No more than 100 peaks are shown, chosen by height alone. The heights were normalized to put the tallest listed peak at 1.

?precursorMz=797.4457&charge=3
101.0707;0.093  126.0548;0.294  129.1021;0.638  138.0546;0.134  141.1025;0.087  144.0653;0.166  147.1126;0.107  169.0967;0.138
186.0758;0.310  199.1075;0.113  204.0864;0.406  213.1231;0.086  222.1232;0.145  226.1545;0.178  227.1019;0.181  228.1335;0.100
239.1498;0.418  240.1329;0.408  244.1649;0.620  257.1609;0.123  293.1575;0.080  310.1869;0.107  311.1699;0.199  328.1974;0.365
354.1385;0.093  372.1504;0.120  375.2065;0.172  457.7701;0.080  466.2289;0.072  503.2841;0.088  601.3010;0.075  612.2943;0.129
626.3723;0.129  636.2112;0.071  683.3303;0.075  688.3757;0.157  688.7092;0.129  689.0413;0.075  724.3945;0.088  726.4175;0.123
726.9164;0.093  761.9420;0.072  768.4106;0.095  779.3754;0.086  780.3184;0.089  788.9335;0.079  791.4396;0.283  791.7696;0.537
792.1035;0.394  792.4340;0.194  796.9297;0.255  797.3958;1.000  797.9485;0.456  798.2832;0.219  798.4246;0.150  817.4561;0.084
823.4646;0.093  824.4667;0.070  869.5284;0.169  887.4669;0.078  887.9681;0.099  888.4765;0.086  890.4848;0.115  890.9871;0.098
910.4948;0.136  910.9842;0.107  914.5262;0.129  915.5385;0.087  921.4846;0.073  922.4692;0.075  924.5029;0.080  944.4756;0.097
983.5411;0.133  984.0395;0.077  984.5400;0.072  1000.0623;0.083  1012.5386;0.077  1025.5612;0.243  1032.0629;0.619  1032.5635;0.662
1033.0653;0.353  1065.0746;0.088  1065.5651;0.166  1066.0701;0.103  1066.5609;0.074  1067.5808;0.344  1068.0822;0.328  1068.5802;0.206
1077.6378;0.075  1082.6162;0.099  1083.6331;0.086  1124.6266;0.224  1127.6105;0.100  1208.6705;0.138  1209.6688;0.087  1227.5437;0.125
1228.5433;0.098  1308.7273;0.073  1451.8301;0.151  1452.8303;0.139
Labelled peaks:
147.1126 y1 +K
244.1649 y2 +P
375.2065 y3 +M
869.5284 y8
1127.6105 y10 +EE
1451.8301 y13 +PVK
726.4175 y13++
761.9420 y14++ +A
890.4848 y16++ +EQ
983.5411 y18++ +SV
1032.0629 y19++ +P
688.3757 y19+++
1067.5808 y20++ +A
257.1609 b2 +QK
328.1974 b3 +A
129.1021 y1-H2O
226.1545 y2-H2O
817.4561 y15-NH3++
239.1498 b2-H2O
240.1329 b2-NH3
310.1869 b3-H2O
311.1699 b3-NH3
921.4846 b9-H2O
922.4692 b9-NH3
1065.0746 b20-H2O++
1065.5651 b20-NH3++
101.0707 a1
791.4396 prec-H2O+++
791.7696 prec-NH3+++
141.1025 int AP-CO
169.0967 int AP
199.1075 int EP-CO
227.1019 int EP
612.2943 int PSVEQA
626.3723 int PKVAVM
688.7092 y19+++ 13C
689.0413 y19+++ 13C2
726.9164 y13++ 13C
792.1035 prec-NH3+++ 13C
792.4340 prec-NH3+++ 13C2
890.9871 y16++ 13C
984.0395 y18++ 13C
984.5400 y18++ 13C2
1032.5635 y19++ 13C
1033.0653 y19++ 13C2
1066.0701 b20-NH3++ 13C
1068.0822 y20++ 13C
1068.5802 y20++ 13C2
1452.8303 y13 13C
Proposed peptide: QKAPSVEQAPVKEEPKVAVMPK (99%)
Mods: none
Monoisotopic mass: 2389.3039 Da
Organism: Diaphorina citri
Precursor neutral mass: 2389.315 Da
Order not fixed by the main ion series: Q1-K2, S5-V6, E7-Q8, P10-K12, P15-V19

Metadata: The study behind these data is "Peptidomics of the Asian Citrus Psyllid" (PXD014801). Source organism: Diaphorina citri. The experiment did not involve protease digestion of the sample. The data come from Orbitrap Fusion Lumos.